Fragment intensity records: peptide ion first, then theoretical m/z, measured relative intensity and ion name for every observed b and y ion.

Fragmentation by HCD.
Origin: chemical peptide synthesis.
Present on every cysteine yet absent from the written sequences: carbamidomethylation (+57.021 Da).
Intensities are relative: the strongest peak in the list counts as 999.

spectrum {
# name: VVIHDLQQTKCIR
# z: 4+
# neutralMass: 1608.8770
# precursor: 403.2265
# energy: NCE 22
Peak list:
471.2540 ... 999 (y11 3+), 504.2768 ... 919 (y12 3+), 403.2211 ... 612 (y6 2+), 403.2320 ... 612 (b7 2+)
433.5593 ... 467 (y10 3+), 581.3058 ... 287 (y9 2+), 649.8353 ... 233 (y10 2+), 199.1441 ... 60 (b2)
523.7924 ... 54 (y8 2+), 448.2337 ... 34 (y3), 467.2504 ... 29 (y7 2+), 467.2613 ... 29 (b8 2+)
677.3763 ... 26 (y5), 564.3140 ... 15 (b5), 706.3774 ... 11 (y11 2+), 225.1472 ... 8 (b4 2+)
339.1918 ... 8 (y5 2+)
}

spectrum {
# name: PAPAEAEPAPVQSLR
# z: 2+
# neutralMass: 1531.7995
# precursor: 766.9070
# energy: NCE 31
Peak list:
867.5047 ... 999 (y8), 682.8621 ... 327 (y13 2+), 169.0972 ... 318 (b2), 1067.5844 ... 215 (y10)
175.1190 ... 182 (y1), 996.5472 ... 172 (y9), 666.3093 ... 140 (b7), 1364.7168 ... 124 (y13)
718.3806 ... 108 (y14 2+), 1196.6270 ... 102 (y11), 699.4148 ... 95 (y6), 1267.6641 ... 93 (y12)
466.2296 ... 81 (b5), 770.4519 ... 53 (y7), 375.2350 ... 51 (y3), 337.1870 ... 45 (b4)
266.1499 ... 41 (b3), 434.2560 ... 33 (y8 2+)
}

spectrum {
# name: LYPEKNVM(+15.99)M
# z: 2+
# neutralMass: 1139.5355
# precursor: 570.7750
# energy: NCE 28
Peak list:
432.7013 ... 999 (y7 2+), 864.3954 ... 611 (y7), 277.1547 ... 128 (b2), 297.0937 ... 80 (y2)
638.3000 ... 76 (y5), 767.3427 ... 69 (y6), 514.2330 ... 41 (y8 2+), 150.0583 ... 31 (y1)
510.2051 ... 11 (y4), 1027.4587 ... 11 (y8), 991.4918 ... 7 (b8), 844.4564 ... 5 (b7)
}

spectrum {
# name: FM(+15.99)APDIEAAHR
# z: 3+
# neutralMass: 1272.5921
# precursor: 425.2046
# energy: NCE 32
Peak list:
454.2521 ... 999 (y4), 583.2947 ... 698 (y5), 454.7329 ... 492 (y8 2+), 383.2150 ... 435 (y3)
175.1190 ... 423 (y1), 295.1111 ... 397 (b2), 366.1482 ... 351 (b3), 811.4057 ... 264 (y7)
578.2279 ... 260 (b5), 696.3787 ... 234 (y6), 312.1779 ... 224 (y2), 908.4584 ... 148 (y8)
490.2514 ... 112 (y9 2+), 691.3120 ... 105 (b6), 227.6297 ... 88 (y4 2+), 192.1111 ... 69 (y3 2+)
156.5926 ... 68 (y2 2+), 348.6930 ... 42 (y6 2+), 406.2065 ... 31 (y7 2+), 820.3546 ... 21 (b7)
292.1510 ... 20 (y5 2+), 463.2010 ... 11 (b4), 563.7691 ... 10 (y10 2+)
}